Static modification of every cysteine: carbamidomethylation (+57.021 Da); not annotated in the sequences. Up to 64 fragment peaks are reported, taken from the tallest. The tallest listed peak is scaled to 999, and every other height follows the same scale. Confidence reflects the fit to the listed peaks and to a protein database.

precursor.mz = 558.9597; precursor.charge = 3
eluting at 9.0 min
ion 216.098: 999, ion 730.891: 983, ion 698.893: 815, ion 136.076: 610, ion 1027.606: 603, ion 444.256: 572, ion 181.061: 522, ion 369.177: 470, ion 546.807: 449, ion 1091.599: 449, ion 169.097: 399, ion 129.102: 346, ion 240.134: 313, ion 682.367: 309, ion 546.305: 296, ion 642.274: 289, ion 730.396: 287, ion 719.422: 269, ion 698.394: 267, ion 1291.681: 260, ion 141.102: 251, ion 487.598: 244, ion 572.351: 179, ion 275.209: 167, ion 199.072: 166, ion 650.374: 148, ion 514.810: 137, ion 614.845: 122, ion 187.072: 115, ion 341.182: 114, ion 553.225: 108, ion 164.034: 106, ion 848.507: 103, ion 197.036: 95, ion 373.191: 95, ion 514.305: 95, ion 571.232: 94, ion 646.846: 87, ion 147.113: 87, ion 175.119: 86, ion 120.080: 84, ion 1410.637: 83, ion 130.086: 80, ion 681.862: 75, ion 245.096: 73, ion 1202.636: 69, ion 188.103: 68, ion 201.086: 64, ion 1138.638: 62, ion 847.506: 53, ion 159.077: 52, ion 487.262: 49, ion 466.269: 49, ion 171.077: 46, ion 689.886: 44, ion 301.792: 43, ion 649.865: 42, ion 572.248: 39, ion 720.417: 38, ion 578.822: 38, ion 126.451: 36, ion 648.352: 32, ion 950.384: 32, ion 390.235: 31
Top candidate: SQPAAEPM(ox)KFKPATR
Confidence in the match: 99%
Mods: oxidation on M8
Monoisotopic mass: 1673.8559 Da
Matched intensity: 44%
Species: Sordaria macrospora
Measured neutral mass: 1673.857 Da
Peak identities: 120.080 is imm(F), 175.119 is y1+, 188.103 is a2+, 199.072 is b2-NH3+, 216.098 is b2+, 240.134 is int(PAA), 369.177 is int(PAAE), 373.191 is int(PM(ox)K), 444.256 is y4+, 487.262 is y13+++, 514.305 is y9-CH4SO++, 546.305 is y9++, 572.351 is y5+, 648.352 is int(PM(ox)KFK), 649.865 is y12-CH4SO++, 681.862 is y12++, 698.394 is y13-CH4SO++, 719.422 is y6+, 730.396 is y13++, 1027.606 is y9-CH4SO+, 1091.599 is y9+, 1202.636 is y10-H2O+, 1291.681 is y11+

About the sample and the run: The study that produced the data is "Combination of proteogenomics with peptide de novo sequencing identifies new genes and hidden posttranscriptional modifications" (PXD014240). organism=Sordaria macrospora. The digestion used trypsin.